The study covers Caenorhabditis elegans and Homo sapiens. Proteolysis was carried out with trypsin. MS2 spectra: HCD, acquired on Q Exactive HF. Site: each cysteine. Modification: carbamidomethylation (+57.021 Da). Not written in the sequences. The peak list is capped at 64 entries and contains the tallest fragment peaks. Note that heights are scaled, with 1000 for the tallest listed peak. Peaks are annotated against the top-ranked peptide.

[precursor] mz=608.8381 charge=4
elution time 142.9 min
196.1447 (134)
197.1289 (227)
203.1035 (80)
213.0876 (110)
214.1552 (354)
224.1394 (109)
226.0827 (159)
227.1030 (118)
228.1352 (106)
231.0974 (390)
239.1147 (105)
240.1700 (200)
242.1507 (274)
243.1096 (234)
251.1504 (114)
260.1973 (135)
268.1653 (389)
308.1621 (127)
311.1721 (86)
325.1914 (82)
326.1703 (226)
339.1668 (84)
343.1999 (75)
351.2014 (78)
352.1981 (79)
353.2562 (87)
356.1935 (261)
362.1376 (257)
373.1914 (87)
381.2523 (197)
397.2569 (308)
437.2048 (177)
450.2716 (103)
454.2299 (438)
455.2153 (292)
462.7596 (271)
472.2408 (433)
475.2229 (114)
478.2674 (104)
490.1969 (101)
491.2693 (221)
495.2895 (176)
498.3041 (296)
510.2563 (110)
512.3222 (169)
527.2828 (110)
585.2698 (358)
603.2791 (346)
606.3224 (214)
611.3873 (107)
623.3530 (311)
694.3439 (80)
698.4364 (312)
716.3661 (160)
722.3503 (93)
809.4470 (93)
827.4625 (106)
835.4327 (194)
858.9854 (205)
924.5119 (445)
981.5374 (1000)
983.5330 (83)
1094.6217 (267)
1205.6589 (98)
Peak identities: y2 at 260.1973; y3 at 397.2569; y4 at 498.3041; y5 at 611.3873; y7 at 827.4625; y8 at 924.5119; y8++ at 462.7596; y9 at 981.5374; y9++ at 491.2693; y10 at 1094.6217; y16++ at 858.9854; b2 at 242.1507; b3 at 343.1999; b4 at 472.2408; b5 at 603.2791; b6 at 716.3661; b9 at 983.5330; y7-H2O at 809.4470; y11-NH3 at 1205.6589; b2-H2O at 224.1394; b3-H2O at 325.1914; b3-NH3 at 326.1703; b4-H2O at 454.2299; b4-NH3 at 455.2153; b5-H2O at 585.2698; a2 at 214.1552; TE-CO internal at 203.1035; TE-H2O internal at 213.0876; PE internal at 227.1030; LN internal at 228.1352; TE internal at 231.0974; TH internal at 239.1147; NQ internal at 243.1096; HL internal at 251.1504; LPG internal at 268.1653; LTH internal at 352.1981; LNQ internal at 356.1935; TEM internal at 362.1376; LPGI internal at 381.2523; ITEM internal at 475.2229; PGILN internal at 495.2895; PGILNQ internal at 623.3530
Assignment: QITEMLPGILNQLGPESLTHLK (almost certain)
Modified residues: none; Elemental formula: C108H182N28O33S; Monoisotopic mass: 2431.3145 Da; Error: +3.6 ppm; Share of listed intensity explained: 76%; Cleavages seen: 14 of 21; From protein: Transcription factor BTF3 homolog (icd-1, Q18885); Taxon: Caenorhabditis elegans; Neutral mass: 2431.323 Da; Stretches of unproven order: Q1-I2, P7-I9, L10-Q12, E16-S17, L21-K22